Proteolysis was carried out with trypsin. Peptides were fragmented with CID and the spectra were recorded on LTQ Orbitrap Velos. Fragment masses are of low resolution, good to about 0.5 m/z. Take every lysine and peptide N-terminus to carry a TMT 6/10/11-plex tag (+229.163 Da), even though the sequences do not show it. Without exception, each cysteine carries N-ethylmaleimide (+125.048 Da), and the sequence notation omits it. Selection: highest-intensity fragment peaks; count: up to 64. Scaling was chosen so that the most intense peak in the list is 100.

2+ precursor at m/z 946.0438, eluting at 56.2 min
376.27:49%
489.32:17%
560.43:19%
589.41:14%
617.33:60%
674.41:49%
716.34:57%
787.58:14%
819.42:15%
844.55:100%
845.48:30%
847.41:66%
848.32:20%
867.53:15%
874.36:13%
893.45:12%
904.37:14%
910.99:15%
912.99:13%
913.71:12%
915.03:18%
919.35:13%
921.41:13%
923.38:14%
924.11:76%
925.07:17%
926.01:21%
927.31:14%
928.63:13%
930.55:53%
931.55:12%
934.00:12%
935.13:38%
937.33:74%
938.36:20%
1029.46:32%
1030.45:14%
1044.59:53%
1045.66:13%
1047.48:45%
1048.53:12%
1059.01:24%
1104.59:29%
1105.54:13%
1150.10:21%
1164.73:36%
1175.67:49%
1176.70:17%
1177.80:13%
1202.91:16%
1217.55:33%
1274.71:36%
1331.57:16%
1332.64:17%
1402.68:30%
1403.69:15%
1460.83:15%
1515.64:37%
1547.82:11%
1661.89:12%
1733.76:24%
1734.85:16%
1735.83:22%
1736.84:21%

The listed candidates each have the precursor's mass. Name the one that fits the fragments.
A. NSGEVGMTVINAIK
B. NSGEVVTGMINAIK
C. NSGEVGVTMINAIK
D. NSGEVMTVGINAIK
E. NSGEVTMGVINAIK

NSGEVMTVGINAIK, labeled D.

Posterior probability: 99%
Fragment ions: {"y1": 376.27, "y2": 489.32, "y3": 560.43, "y4": 674.41, "y5": 787.58, "y6": 844.55, "y8": 1044.59, "y9": 1175.67, "y10": 1274.71, "y12": 1460.83, "y13": 1547.82, "b4": 617.33, "b5": 716.34, "b6": 847.41, "b8": 1047.48, "b9": 1104.59, "b10": 1217.55, "b11": 1331.57, "b12": 1402.68, "b13": 1515.64, "b8-H2O": 1029.46, "a6": 819.42, "precursor-H2O^2": 937.33, "y6 iso1": 845.48, "b6 iso1": 848.32, "y8 iso1": 1045.66, "b8 iso1": 1048.53, "b9 iso1": 1105.54, "y9 iso1": 1176.70}